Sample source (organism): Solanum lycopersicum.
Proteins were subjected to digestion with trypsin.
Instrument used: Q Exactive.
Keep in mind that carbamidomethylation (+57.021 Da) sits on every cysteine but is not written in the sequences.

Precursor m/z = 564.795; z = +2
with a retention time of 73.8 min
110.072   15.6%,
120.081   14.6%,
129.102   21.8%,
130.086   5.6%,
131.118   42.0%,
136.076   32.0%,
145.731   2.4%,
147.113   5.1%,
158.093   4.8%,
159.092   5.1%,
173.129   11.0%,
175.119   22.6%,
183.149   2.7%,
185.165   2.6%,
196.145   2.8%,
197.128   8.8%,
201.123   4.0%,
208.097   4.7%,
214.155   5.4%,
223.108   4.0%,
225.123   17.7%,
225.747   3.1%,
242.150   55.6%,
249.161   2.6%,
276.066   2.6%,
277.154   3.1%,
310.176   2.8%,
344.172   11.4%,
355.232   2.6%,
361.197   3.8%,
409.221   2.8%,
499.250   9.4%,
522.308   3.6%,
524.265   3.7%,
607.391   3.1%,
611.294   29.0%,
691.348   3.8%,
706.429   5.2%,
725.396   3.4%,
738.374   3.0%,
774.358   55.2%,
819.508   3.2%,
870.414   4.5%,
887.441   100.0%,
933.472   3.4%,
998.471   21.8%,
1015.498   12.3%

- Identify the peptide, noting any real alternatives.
  LQLYSYWR
ID confidence: 0.99

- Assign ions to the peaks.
  136.076 -> immonium Y, 158.093 -> y1-NH3, 159.092 -> immonium W, 175.119 -> y1, 214.155 -> a2, 225.123 -> b2-NH3, 242.150 -> b2, 249.161 -> internal LY-CO, 277.154 -> internal LY, 344.172 -> y2-NH3, 355.232 -> b3, 361.197 -> y2, 499.250 -> y7-H2O 2+, 524.265 -> y3, 611.294 -> y4, 774.358 -> y5, 870.414 -> y6-NH3, 887.441 -> y6, 998.471 -> y7-NH3, 1015.498 -> y7

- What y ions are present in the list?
  y1, y2, y3, y4, y5, y6 and y7.

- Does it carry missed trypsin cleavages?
  Zero.